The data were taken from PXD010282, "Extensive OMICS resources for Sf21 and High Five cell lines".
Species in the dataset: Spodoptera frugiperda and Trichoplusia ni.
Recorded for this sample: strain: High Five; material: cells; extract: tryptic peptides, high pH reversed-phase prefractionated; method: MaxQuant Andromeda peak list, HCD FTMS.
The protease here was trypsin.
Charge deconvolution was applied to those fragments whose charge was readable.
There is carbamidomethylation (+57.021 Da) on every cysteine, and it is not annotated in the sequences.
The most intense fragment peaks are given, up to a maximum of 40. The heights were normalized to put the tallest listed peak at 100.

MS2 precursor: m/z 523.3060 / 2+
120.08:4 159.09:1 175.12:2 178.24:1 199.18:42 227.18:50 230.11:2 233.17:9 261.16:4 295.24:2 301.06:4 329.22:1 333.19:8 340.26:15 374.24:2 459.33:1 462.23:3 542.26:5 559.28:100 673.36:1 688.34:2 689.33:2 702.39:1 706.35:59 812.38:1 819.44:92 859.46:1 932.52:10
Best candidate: LLLFPEGTR
Match confidence: 99%
Mods: none; Elemental formula: C49H80N12O13; Precursor mass error: +0.6 ppm; Matched intensity: 96%; Cleavages seen: 7 of 8; Order not shown by the fragments: G7-T8
Assignments:
  120.08 immonium F
  175.12 y1
  199.18 a2
  227.18 b2
  233.17 int. LF-CO
  261.16 int. LF
  333.19 y3
  340.26 b3
  374.24 int. LLF
  462.23 y4
  542.26 y5-NH3
  559.28 y5
  688.34 y6-H2O
  689.33 y6-NH3
  706.35 y6
  819.44 y7
  932.52 y8